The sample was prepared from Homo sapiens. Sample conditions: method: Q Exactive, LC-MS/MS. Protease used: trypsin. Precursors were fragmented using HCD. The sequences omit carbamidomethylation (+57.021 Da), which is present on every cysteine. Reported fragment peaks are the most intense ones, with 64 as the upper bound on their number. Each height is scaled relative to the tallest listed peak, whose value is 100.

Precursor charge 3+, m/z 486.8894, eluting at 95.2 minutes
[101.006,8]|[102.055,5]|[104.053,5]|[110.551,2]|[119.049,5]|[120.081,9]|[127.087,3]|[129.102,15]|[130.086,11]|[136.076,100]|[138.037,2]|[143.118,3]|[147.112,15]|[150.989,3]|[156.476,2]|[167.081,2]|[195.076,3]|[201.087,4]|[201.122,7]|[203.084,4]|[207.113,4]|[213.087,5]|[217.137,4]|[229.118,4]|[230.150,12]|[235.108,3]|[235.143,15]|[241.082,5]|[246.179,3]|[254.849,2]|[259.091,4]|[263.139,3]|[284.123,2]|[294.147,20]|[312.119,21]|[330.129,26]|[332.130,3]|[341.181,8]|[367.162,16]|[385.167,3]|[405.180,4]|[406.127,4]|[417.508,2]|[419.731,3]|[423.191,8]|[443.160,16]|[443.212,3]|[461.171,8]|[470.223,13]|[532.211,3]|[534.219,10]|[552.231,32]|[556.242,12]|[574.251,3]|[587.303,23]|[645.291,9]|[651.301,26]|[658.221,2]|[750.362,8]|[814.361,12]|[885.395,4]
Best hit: EEAMIAYVEEM[Oxidation]K 99%
Calculated monoisotopic mass: 1457.6418 Da | Precursor mass error: +3.1 ppm | Matched intensity: 81% | Bond coverage: 10 of 11 | Protein: Acyl-CoA-binding domain-containing protein 5 (ACBD5, Q5T8D3) | Observed mass: 1457.646 Da | Order taken from the database: none
Explained peaks:
[101.006,8] unassigned|[102.055,5] a1|[104.053,5] M immonium|[110.551,2] unassigned|[119.049,5] unassigned|[120.081,9] unassigned|[127.087,3] unassigned|[129.102,15] y1-H2O|[130.086,11] y1-NH3|[136.076,100] Y immonium|[138.037,2] unassigned|[143.118,3] unassigned|[147.112,15] y1|[150.989,3] unassigned|[156.476,2] unassigned|[167.081,2] unassigned|[195.076,3] unassigned|[201.087,4] int(EA)|[201.122,7] int(VE-CO)|[203.084,4] int(AM)|[207.113,4] int(AY-CO)|[213.087,5] unassigned|[217.137,4] unassigned|[229.118,4] int(VE)|[230.150,12] y2-CH4SO|[235.108,3] int(AY)|[235.143,15] int(YV-CO)|[241.082,5] b2-H2O|[246.179,3] unassigned|[254.849,2] unassigned|[259.091,4] b2|[263.139,3] int(YV)|[284.123,2] unassigned|[294.147,20] y2|[312.119,21] b3-H2O|[330.129,26] b3|[332.130,3] int(EAM)|[341.181,8] unassigned|[367.162,16] unassigned|[385.167,3] unassigned|[405.180,4] y3-H2O|[406.127,4] int(EEM[Oxidation])|[417.508,2] unassigned|[419.731,3] unassigned|[423.191,8] y3|[443.160,16] b4-H2O|[443.212,3] unassigned|[461.171,8] b4|[470.223,13] unassigned|[532.211,3] unassigned|[534.219,10] y4-H2O|[552.231,32] y4|[556.242,12] b5-H2O|[574.251,3] b5|[587.303,23] y5-CH4SO|[645.291,9] b6|[651.301,26] y5|[658.221,2] unassigned|[750.362,8] y6-CH4SO|[814.361,12] y6|[885.395,4] y7